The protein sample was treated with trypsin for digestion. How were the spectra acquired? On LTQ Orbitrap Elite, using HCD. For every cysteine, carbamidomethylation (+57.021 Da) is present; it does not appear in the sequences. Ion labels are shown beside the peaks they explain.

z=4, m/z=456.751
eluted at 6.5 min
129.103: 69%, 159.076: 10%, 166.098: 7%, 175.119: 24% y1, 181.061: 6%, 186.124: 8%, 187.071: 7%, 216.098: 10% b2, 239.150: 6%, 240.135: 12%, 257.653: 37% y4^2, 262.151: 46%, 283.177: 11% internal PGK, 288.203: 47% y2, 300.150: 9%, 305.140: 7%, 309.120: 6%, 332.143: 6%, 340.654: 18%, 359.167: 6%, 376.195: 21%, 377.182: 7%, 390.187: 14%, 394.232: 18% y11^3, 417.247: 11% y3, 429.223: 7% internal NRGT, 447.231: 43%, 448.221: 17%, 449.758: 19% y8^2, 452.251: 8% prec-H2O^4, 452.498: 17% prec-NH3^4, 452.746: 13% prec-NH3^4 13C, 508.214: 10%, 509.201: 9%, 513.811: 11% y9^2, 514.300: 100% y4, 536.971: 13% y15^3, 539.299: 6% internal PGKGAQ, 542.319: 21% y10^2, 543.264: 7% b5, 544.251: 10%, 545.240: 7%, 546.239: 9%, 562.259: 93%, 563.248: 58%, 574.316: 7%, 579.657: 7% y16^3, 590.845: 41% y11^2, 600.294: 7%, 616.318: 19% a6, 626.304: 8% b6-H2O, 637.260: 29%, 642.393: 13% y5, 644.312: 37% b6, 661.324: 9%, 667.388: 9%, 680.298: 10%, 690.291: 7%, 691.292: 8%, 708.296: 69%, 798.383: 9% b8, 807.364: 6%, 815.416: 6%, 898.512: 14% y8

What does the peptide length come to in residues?
17 amino acid residues.

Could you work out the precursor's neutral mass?
Result 1822.975 Da; calc: (m/z − 1.00728) × 4.

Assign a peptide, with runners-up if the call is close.
1) SQNRGTPGKGAQKPELR (confident, 99%)